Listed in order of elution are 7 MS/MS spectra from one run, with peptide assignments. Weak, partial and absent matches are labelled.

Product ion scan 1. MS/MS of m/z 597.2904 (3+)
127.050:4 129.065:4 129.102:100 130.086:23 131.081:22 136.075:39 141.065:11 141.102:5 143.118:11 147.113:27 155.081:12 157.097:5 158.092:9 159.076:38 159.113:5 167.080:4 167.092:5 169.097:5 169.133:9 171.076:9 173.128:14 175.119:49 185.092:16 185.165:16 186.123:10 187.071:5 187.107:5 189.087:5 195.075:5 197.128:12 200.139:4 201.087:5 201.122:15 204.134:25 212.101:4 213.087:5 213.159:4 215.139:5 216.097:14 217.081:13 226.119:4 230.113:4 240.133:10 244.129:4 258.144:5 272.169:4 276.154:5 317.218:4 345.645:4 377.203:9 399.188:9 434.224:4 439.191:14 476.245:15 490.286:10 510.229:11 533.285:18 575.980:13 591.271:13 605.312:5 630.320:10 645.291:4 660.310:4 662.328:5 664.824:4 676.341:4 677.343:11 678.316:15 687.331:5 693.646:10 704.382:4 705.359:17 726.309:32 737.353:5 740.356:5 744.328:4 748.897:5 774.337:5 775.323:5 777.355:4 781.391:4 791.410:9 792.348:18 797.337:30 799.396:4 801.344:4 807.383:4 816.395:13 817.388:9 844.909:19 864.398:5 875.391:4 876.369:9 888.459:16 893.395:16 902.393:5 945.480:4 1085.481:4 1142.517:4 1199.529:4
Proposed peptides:
#1 TGGED(cam)RTQPSVDLTEK (0.35)
#2 TGGE(cam)DRTQPSVDLTEK (0.35)
#3 (cam)-TGGEDRTQPSVDLTEK (0.05)
Localization is not certain.
Observed mass: 1788.849 Da
Ions assigned (first sequence):
y1+: 147.113
y2+: 276.154
y3+: 377.203
y4+: 490.286
y5+: 605.312
y6+: 704.382
y7+: 791.410
y8+: 888.459
y14++: 816.395
y15++: 844.909
b2+: 159.076
b3+: 216.097
b7+: 774.337
b8+: 902.393
y1-H2O+: 129.102
y1-NH3+: 130.086
y2-H2O+: 258.144
y14-H2O++: 807.383
b2-H2O+: 141.065
a2+: 131.081
internal PSVD: 399.188

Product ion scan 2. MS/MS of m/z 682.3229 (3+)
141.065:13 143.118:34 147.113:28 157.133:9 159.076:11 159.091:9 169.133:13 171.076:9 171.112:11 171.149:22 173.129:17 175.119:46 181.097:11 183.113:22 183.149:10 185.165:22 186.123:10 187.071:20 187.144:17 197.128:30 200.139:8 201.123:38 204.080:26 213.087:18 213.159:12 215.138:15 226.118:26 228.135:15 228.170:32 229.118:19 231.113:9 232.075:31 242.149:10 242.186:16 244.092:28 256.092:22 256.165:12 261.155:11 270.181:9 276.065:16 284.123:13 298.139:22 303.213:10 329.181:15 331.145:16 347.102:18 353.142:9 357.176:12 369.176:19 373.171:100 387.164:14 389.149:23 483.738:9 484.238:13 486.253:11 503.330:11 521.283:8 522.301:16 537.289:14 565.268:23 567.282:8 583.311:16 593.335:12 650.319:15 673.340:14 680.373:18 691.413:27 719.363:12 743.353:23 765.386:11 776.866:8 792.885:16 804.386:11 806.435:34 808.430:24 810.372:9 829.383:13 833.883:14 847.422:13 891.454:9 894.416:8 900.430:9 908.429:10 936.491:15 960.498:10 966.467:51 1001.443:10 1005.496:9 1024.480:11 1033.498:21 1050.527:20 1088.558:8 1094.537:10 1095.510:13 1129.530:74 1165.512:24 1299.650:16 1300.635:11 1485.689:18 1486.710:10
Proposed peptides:
#1 LDC(cam)AVGEGIYC(cam)DSTSIRK with an M+1 precursor (0.99)
Calculated mass: 2042.9401 Da
Bond coverage: 12 of 17
Protein: Aminoacyl-transfer RNA synthetases class-II family profile domain-containing protein (PTTT1_LOCUS48171, A0A8J9T5N6)
Observed mass: 2043.947 Da (M+1 peak)
Ions assigned:
y1+: 147.113
y2+: 303.213
y4+: 503.330
y6+: 691.413
y7+: 806.435
y8+: 966.467
y8++: 483.738
y9+: 1129.530
y9++: 565.268
y11++: 650.319
y13+: 1485.689
y13++: 743.353
y14++: 792.885
y16++: 908.429
b2+: 229.118
b3+: 389.149
y3-NH3++: 200.139
a2+: 201.123
internal AVG: 228.135
internal GEG: 244.092
internal C(cam)AV: 331.145
internal DC(cam)A: 347.102
internal AVGE: 357.176
y8++ M+1: 484.238

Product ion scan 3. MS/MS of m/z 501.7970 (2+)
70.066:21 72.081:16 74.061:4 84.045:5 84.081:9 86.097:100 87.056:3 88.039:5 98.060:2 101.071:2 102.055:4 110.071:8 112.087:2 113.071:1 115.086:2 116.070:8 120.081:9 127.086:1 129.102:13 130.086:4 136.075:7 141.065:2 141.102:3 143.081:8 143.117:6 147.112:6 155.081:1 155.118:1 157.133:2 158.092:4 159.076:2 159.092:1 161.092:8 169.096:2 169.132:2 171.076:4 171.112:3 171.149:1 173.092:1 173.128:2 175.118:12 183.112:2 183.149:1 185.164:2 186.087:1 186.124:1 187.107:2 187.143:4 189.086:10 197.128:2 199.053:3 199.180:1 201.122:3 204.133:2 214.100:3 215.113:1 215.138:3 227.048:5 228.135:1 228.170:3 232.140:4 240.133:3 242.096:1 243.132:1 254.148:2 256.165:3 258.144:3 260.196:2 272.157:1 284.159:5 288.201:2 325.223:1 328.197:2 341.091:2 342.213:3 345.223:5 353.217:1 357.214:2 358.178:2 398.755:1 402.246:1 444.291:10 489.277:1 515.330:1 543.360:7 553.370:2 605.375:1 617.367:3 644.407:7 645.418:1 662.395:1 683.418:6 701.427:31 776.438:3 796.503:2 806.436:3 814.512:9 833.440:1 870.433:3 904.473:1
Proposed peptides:
#1 STIGTVVLGR (0.90)
Calculated mass: 1001.5869 Da
Bond coverage: 8 of 9
Protein: PH domain-containing protein (PTTT1_LOCUS25487, A0A8J9X5D9)
Observed mass: 1001.579 Da
Ions assigned:
y1+: 175.118
y2+: 232.140
y3+: 345.223
y4+: 444.291
y5+: 543.360
y6+: 644.407
y7+: 701.427
y8+: 814.512
b2+: 189.086
y1-NH3+: 158.092
y2-NH3+: 215.113
y3-NH3+: 328.197
y7-H2O+: 683.418
y7-H2O++: 342.213
y8-H2O+: 796.503
y8-H2O++: 398.755
b2-H2O+: 171.076
b3-H2O+: 284.159
a2+: 161.092
internal GT-H2O: 141.065
internal IG-CO: 143.117
internal GT: 159.076
internal IG: 171.112
internal TV-CO: 173.128
internal TV-H2O: 183.112
internal TI-CO: 187.143
internal TI-H2O: 197.128
internal TV: 201.122
internal TI: 215.138
internal GTV-H2O: 240.133
internal GTV: 258.144
internal GTVV: 357.214
V immonium: 72.081
T immonium: 74.061
L/I immonium: 86.097
R-NH3 immonium: 112.087

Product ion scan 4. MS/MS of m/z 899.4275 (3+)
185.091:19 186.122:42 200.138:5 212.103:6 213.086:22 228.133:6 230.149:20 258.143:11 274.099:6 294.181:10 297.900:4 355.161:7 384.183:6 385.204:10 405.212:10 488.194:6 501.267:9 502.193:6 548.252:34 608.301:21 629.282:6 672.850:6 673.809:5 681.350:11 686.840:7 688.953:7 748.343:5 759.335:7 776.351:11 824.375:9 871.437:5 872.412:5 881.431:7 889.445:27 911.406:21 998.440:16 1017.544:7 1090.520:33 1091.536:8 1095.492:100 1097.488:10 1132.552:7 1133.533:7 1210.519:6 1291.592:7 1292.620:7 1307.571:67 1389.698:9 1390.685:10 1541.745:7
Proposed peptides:
#1 (cam)-KAEDQFLKDGTVPDPSSTDNAEFK (0.65)
#2 K(cam)AEDQFLKDGTVPDPSSTDNAEFK (0.05)
Localization is not certain.
Observed mass: 2695.261 Da
Ions assigned (first sequence):
y2+: 294.181
y5+: 608.301
y7+: 824.375
y8+: 911.406
y9+: 998.440
y10+: 1095.492
y10++: 548.252
y11+: 1210.519
y12+: 1307.571
b1+: 186.122
b5+: 629.282
b6+: 776.351
b7+: 889.445
b8+: 1017.544
b9+: 1132.552
b12+: 1389.698
y3-H2O+: 405.212
b3-NH3++: 185.091
b6-NH3+: 759.335
b7-H2O+: 871.437
b7-NH3+: 872.412
b12-NH3++: 686.840
internal PD: 213.086
internal GTV: 258.143
internal PSSTD: 488.194

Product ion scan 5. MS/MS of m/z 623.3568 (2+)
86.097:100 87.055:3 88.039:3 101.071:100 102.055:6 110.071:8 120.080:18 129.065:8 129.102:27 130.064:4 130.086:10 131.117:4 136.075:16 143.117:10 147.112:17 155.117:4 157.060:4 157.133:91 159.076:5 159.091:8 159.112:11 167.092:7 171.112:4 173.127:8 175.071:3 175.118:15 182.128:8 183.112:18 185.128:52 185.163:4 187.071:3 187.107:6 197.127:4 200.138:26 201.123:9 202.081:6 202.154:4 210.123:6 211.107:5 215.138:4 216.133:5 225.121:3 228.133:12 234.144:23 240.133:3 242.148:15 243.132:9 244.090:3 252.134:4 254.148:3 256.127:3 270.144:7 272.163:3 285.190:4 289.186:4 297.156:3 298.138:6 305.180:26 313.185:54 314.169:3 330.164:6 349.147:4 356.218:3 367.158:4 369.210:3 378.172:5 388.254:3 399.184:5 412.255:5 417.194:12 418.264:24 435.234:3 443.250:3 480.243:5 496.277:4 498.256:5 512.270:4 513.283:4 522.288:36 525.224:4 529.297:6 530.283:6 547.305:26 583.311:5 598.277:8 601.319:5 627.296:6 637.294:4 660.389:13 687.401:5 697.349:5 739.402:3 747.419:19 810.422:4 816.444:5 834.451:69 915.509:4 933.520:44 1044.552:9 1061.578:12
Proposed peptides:
#1 ALQVSSIELTGK (0.75)
Observed mass: 1244.699 Da
Ions assigned:
y1+: 147.112
y3+: 305.180
y4+: 418.264
y5+: 547.305
y6+: 660.389
y7+: 747.419
y8+: 834.451
y9+: 933.520
y10+: 1061.578
b2+: 185.128
b3+: 313.185
b4+: 412.255
y1-H2O+: 129.102
y1-NH3+: 130.086
y2-NH3+: 187.107
y5-H2O+: 529.297
y5-NH3+: 530.283
y8-H2O+: 816.444
y9-H2O+: 915.509
y10-NH3+: 1044.552
y10-H2O++: 522.288
a2+: 157.133
a3+: 285.190
internal SS-H2O: 157.060
internal TG: 159.076
internal SI-CO: 173.127
internal SS: 175.071
internal SI-H2O: 183.112
internal LT-H2O: 197.127
internal QV-CO: 200.138
internal SI: 201.123
internal LT: 215.138
internal IE-H2O: 225.121
internal QV: 228.133
internal LQ: 242.148
internal IE: 243.132
internal SIE: 330.164
internal IEL: 356.218
internal SSIE: 417.194
internal SIEL: 443.250
L/I immonium: 86.097
Q immonium: 101.071
E immonium: 102.055

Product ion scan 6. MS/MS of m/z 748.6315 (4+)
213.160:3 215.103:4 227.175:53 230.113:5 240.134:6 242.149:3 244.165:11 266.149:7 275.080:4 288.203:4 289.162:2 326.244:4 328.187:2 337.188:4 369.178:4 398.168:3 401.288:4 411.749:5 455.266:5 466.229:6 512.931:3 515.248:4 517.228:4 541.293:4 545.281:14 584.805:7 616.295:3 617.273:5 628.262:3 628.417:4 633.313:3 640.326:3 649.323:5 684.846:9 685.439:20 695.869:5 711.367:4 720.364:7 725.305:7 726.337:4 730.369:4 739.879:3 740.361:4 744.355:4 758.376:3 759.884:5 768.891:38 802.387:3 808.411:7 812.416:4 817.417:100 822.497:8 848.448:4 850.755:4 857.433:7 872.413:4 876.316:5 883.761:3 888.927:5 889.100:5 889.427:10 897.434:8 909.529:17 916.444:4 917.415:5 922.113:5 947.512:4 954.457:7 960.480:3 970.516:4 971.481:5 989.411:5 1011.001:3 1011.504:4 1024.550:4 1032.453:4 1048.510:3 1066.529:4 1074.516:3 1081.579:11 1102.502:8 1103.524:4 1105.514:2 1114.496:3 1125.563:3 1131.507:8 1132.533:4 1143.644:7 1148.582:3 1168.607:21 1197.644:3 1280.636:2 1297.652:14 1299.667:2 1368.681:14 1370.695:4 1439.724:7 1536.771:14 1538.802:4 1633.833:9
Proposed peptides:
#1 LLVDDGKTQLNC(cam)PPAAESGDSHGNLLLR with an M+1 precursor (0.99)
Calculated mass: 2989.4927 Da
Bond coverage: 22 of 27
Protein: Uncharacterized protein (PTTT1_LOCUS32758, A0A8J9SCQ9)
Observed mass: 2990.497 Da (M+1 peak)
Ions assigned:
y2+: 288.203
y3+: 401.288
y5+: 628.417
y6+: 685.439
y7+: 822.497
y7++: 411.749
y8+: 909.529
y8++: 455.266
y9+: 1024.550
y10+: 1081.579
y10++: 541.293
y11+: 1168.607
y11++: 584.805
y12+: 1297.652
y12++: 649.323
y13+: 1368.681
y13++: 684.846
y14+: 1439.724
y14++: 720.364
y15+: 1536.771
y15++: 768.891
y15+++: 512.931
y16+: 1633.833
y16++: 817.417
y16+++: 545.281
y17++: 897.434
y18++: 954.457
y19++: 1011.001
y21++: 1125.563
y23+++: 812.416
y24+++: 850.755
y25+++: 889.100
y26+++: 922.113
b2+: 227.175
b3+: 326.244
b9+: 970.516
b11+: 1197.644
y12-NH3+: 1280.636
y12-H2O++: 640.326
y14-H2O++: 711.367
y15-H2O++: 759.884
y16-H2O++: 808.411
y17-NH3++: 888.927
y20-NH3++: 1066.529
internal LV: 213.160
internal VD: 215.103
internal TQ: 230.113
internal PAA: 240.134
internal QL: 242.149
internal PPA: 266.149
internal NC(cam): 275.080
internal LVD: 328.187
internal PPAA: 337.188
internal PAAE: 369.178
internal PPAAE: 466.229
y25+++ M+1: 889.427
y19++ M+1: 1011.504

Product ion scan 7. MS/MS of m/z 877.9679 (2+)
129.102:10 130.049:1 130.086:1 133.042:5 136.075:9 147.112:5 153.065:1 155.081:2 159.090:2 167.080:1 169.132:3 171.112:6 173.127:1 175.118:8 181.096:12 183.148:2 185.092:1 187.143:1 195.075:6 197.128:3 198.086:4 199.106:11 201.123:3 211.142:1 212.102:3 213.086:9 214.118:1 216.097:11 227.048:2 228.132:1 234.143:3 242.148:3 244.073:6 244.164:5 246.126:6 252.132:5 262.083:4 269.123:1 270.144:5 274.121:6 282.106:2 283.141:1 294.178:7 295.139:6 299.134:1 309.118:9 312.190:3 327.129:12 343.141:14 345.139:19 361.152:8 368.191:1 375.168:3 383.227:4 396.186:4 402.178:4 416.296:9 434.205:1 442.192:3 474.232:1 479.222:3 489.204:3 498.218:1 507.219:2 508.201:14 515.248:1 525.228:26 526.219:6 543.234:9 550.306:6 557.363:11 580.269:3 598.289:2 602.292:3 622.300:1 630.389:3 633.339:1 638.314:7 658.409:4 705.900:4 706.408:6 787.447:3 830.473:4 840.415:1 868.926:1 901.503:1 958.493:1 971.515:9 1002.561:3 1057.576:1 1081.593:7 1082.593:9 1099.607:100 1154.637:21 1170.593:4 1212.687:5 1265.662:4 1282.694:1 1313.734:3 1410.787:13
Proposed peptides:
#1 (ac)-STNPTIPTAAEVDRLK (0.90)
Calculated mass: 1753.9210 Da
Bond coverage: 11 of 15
Protein: Plastid lipid-associated protein/fibrillin conserved domain-containing protein (PTTT1_LOCUS7408, A0A8J9RZW3)
Observed mass: 1753.921 Da
Ions assigned:
y1+: 147.112
y3+: 416.296
y5+: 630.389
y7+: 830.473
y8+: 901.503
y9+: 1002.561
y10+: 1099.607
y10++: 550.306
y11+: 1212.687
y12+: 1313.734
y13+: 1410.787
y13++: 705.900
b1+: 130.049
b3+: 345.139
b4+: 442.192
b5+: 543.234
y1-H2O+: 129.102
y1-NH3+: 130.086
y10-H2O+: 1081.593
b2-H2O+: 213.086
b3-H2O+: 327.129
b5-H2O+: 525.228
b6-H2O+: 638.314
internal PT-CO: 171.112
internal PT-H2O: 181.096
internal IP-CO: 183.148
internal TN-H2O: 198.086
internal PT: 199.106
internal IP: 211.142
internal NP: 212.102
internal TN: 216.097
internal PTA-H2O: 252.132
internal PTA: 270.144
internal PTI-H2O: 294.178
internal PTI: 312.190
internal IPTA: 383.227

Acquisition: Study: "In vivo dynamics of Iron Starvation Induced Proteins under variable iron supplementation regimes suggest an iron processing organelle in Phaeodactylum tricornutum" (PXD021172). Source organism: Phaeodactylum tricornutum. Conditions of this sample: material: cells. Digestion of the proteins employed trypsin. Recorded on Q Exactive Plus.